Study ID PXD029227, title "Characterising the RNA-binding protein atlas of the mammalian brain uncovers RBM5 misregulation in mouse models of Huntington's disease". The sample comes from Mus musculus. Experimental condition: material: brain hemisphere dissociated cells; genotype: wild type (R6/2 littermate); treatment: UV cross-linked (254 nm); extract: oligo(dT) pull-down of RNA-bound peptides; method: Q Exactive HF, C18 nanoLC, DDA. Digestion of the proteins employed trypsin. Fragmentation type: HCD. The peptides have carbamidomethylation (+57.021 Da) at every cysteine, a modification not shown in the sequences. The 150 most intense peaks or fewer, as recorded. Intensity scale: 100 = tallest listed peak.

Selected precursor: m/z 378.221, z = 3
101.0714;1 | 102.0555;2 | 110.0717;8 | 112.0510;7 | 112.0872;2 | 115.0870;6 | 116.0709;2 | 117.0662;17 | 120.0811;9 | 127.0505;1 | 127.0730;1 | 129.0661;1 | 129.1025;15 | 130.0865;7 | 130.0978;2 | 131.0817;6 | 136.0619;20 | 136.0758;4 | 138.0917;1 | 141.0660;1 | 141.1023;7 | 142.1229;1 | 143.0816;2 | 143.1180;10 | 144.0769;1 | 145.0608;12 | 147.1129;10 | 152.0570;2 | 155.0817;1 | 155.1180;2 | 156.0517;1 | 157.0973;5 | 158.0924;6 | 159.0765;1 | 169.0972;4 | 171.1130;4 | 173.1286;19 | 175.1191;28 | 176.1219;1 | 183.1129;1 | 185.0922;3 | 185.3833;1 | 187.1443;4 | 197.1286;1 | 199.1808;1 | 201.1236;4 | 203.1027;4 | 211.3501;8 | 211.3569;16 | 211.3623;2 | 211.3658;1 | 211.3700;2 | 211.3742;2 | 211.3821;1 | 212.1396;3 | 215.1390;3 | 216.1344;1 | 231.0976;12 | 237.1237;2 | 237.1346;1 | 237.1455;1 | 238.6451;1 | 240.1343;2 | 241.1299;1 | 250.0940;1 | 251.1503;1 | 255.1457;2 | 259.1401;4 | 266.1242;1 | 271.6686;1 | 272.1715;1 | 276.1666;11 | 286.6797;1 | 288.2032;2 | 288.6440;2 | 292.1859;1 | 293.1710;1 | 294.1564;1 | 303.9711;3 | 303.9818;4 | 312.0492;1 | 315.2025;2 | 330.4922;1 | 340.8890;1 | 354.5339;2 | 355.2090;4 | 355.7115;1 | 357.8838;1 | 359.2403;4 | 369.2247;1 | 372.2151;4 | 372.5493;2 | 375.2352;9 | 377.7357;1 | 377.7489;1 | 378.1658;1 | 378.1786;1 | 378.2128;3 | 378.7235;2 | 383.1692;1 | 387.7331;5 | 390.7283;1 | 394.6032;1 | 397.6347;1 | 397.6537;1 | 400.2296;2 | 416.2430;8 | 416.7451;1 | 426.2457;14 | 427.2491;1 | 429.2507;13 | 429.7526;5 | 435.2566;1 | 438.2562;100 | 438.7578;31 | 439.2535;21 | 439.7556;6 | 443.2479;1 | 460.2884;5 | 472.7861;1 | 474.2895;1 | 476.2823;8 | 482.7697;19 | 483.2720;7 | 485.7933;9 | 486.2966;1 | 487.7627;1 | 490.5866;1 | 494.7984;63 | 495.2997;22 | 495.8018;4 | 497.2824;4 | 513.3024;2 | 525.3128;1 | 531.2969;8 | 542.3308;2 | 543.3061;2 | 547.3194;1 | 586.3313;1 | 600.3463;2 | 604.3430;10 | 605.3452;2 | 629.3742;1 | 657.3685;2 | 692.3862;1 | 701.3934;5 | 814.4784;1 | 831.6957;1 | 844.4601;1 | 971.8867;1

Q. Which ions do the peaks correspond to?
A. y1 +R (175.1191) | y2 +T (276.1666) | y3 +V (375.2352) | y4 +T (476.2823) | y4 2+ (238.6451) | y5 +A (547.3194) | y6 +G (604.3430) | y7 2+ +R[+14.0157] (387.7331) | y8 2+ +T (438.2562) | y9 2+ +I (494.7984) | b2 +GS (145.0608) | b6 (586.3313) | b7 +A (657.3685) | b9 2+ +TV (429.2507) | y1-NH3 (158.0924) | y2-NH3 (259.1401) | y9-H2O 2+ (485.7933) | b2-H2O (127.0505) | b3-H2O (240.1343) | a2 (117.0662) | a7 (629.3742) | prec-H2O 3+ (372.2151) | int. GA-CO (101.0714) | int. GA (129.0661) | int. SI-CO (173.1286) | int. SI-H2O (183.1129) | int. IT-CO (187.1443) | int. IT-H2O (197.1286) | int. SI (201.1236) | int. IT (215.1390) | int. TR[+14.0157] (272.1715) | int. TR[+14.0157]GA (400.2296) | imm(R-NH3) (112.0872) | y1 13C (176.1219) | prec-H2O 3+ 13C (372.5493) | b9 2+ 13C (429.7526) | y8 2+ 13C (438.7578) | y9-H2O 2+ 13C (486.2966) | y9 2+ 13C (495.2997) | y9 2+ 13C2 (495.8018) | y6 13C (605.3452)

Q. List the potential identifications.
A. GSITR[+14.0157]GATVTR (prob. 0.90)

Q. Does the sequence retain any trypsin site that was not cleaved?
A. No missed sites.

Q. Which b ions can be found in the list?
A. b2, b6, b7 and b9.

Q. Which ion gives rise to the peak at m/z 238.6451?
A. The peak at m/z 238.6451 is assigned to y4 2+, which represents the last 4 residues (TVTR), charge 2+.

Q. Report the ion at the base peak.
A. It is y8 2+ at m/z 438.2562: the last 8 residues (TRGATVTR), charge 2+.